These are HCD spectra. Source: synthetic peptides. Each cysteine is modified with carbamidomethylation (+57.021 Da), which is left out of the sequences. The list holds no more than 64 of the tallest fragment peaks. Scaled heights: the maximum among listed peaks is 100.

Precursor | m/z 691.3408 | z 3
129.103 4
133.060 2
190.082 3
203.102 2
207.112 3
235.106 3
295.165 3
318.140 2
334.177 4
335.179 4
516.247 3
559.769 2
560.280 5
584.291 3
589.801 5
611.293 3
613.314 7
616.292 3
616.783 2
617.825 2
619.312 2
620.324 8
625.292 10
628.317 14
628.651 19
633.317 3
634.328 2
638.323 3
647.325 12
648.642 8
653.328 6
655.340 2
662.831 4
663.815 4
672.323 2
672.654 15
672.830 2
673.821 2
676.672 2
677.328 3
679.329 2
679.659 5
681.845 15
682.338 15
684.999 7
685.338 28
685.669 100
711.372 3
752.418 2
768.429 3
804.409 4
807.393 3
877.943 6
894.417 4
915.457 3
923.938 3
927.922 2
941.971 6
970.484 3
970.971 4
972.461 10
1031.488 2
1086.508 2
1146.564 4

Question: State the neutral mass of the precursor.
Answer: Result 2071.001 Da; calc: (m/z − 1.00728) × 3.

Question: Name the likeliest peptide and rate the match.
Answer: {"KPQDSVLWSHSRWFQGN": "99%"}

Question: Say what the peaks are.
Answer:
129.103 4 unknown
133.060 2 y1
190.082 3 y2
203.102 2 unknown
207.112 3 unknown
235.106 3 unknown
295.165 3 unknown
318.140 2 y3
334.177 4 unknown
335.179 4 unknown
516.247 3 y8^2+
559.769 2 y9^2+
560.280 5 unknown
584.291 3 unknown
589.801 5 b10^2+
611.293 3 unknown
613.314 7 unknown
616.292 3 y15^3+
616.783 2 unknown
617.825 2 unknown
619.312 2 unknown
620.324 8 unknown
625.292 10 unknown
628.317 14 unknown
628.651 19 unknown
633.317 3 b11^2+
634.328 2 unknown
638.323 3 b6-NH3
647.325 12 unknown
648.642 8 y16^3+
653.328 6 unknown
655.340 2 b6
662.831 4 unknown
663.815 4 unknown
672.323 2 unknown
672.654 15 unknown
672.830 2 unknown
673.821 2 unknown
676.672 2 unknown
677.328 3 unknown
679.329 2 unknown
679.659 5 unknown
681.845 15 unknown
682.338 15 unknown
684.999 7 unknown
685.338 28 parent-H2O^3+
685.669 100 parent-NH3^3+
711.372 3 b12^2+
752.418 2 unknown
768.429 3 b7
804.409 4 b13^2+
807.393 3 y6
877.943 6 b14^2+
894.417 4 y7
915.457 3 unknown
923.938 3 y15^2+
927.922 2 unknown
941.971 6 b15^2+
970.484 3 b16^2+
970.971 4 unknown
972.461 10 y16^2+
1031.488 2 y8
1086.508 2 unknown
1146.564 4 unknown